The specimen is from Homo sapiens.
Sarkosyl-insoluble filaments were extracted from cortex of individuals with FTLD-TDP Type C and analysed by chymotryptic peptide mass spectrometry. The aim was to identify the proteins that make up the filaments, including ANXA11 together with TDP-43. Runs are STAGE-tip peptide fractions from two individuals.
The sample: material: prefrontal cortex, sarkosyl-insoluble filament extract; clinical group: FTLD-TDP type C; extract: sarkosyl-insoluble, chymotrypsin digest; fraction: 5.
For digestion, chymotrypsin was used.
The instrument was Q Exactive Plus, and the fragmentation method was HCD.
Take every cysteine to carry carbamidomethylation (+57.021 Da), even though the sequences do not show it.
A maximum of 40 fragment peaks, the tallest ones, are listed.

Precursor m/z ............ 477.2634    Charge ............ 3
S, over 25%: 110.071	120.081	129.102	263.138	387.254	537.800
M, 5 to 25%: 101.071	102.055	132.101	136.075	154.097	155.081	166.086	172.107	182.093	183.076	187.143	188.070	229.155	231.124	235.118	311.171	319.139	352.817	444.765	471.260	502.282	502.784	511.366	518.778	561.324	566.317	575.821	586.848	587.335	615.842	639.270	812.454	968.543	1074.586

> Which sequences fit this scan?
1. QAGVADDLRKLPF (near certain)

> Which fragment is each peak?
a1 = 101.07, imm F = 120.08, y1 = 166.09, a2 = 172.11, b2-H2O = 182.09, b2-NH3 = 183.08, y2 = 263.14, y6++ = 387.25, y7++ = 444.77, precursor-H2O+++ = 471.26, y8++ = 502.28, b10-H2O++ = 518.78, y9++ = 537.80, b11-NH3++ = 575.82, y10++ = 587.34, y11++ = 615.84, b7-H2O = 639.27, y9 = 1074.59

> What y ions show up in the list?
y1, y2, y6, y7, y8, y9, y10 and y11.

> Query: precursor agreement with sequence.
Referenced to the computed m/z of 477.2648, the error is -2.9 ppm.

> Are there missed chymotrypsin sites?
The number of missed sites is 1: after L8.

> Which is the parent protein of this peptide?
Aminomethyltransferase, mitochondrial (AMT, P48728), residues 192 to 204.